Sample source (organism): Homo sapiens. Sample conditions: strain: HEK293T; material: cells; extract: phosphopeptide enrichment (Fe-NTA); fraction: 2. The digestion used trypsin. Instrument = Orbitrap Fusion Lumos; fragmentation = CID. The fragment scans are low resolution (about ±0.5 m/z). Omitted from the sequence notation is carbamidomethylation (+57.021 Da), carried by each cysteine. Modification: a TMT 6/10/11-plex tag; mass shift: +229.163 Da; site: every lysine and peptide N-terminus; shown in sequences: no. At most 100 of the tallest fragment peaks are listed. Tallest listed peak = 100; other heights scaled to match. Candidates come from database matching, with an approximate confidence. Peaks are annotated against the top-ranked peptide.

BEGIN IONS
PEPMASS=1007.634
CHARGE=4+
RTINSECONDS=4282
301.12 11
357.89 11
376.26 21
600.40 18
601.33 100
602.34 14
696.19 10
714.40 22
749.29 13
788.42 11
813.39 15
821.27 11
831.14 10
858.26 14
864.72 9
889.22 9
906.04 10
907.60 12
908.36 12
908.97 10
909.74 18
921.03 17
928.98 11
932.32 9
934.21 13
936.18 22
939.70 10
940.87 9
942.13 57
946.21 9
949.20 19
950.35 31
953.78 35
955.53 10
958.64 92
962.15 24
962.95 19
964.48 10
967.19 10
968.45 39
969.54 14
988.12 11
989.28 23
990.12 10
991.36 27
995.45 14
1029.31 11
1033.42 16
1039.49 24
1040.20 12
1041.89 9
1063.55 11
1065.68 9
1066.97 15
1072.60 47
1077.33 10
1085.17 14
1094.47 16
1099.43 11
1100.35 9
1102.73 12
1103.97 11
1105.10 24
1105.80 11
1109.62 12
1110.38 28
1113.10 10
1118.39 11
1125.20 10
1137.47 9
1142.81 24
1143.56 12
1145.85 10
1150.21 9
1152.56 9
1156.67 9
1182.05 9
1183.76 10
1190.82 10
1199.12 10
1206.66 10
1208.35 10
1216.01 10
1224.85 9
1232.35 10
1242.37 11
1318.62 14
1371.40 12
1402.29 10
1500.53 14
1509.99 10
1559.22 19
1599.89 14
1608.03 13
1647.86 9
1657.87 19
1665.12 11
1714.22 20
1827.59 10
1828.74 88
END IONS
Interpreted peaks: 376.26 is y1+, 601.33 is y3+, 714.40 is y4+, 357.89 is y4++, 1242.37 is b8+, 1371.40 is b9+, 1500.53 is b10+, 1657.87 is b25++, 1714.22 is b26++, 1665.12 is b26-H3PO4++, 813.39 is y5+ or b5-H2O+, 602.34 is y3+ 13C
Interpretation: EVEEDS[+79.9663]EDEEM[+15.9949]SEDEEDDS[+79.9663]S[+79.9663]GEEVVIPQK
Est. probability: 0.30
Other candidates: EVEEDS[+79.9663]EDEEM[+15.9949]S[+79.9663]EDEEDDS[+79.9663]SGEEVVIPQK [0.30]; EVEEDS[+79.9663]EDEEM[+15.9949]S[+79.9663]EDEEDDSS[+79.9663]GEEVVIPQK [0.25]